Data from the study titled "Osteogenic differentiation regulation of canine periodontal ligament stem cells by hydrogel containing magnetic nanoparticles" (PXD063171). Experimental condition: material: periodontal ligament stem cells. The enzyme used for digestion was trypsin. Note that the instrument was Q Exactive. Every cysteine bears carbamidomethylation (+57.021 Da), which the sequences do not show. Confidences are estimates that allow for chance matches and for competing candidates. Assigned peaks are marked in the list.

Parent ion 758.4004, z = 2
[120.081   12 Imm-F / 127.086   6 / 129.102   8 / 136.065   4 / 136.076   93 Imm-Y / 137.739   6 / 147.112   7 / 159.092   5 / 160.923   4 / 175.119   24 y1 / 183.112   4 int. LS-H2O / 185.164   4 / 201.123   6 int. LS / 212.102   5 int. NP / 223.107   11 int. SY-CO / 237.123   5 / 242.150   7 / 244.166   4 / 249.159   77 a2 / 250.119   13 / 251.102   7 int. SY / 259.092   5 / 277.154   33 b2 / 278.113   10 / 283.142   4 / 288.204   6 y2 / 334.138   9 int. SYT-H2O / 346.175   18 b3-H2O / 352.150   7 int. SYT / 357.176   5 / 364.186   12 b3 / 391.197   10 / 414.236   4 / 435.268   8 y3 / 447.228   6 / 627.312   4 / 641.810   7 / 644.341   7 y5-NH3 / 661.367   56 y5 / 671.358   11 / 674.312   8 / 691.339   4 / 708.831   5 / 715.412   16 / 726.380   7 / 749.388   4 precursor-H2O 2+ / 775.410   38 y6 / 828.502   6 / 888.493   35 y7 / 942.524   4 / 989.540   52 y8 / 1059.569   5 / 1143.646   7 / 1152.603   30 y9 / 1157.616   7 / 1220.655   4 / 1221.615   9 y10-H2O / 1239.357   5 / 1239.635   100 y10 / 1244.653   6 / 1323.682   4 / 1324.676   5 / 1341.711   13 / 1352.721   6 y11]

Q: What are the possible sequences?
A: YLSYTLNPEFIR 90%

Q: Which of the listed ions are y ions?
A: y1, y2, y3, y5, y6, y7, y8, y9, y10 and y11.

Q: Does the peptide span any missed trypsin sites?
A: Zero missed sites.

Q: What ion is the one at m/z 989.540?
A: What appears at m/z 989.540 is y8, namely the last 8 residues (TLNPEFIR), charge 1+.

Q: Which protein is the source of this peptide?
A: Aminopeptidase N (ANPEP, P79143), residues 852 to 863.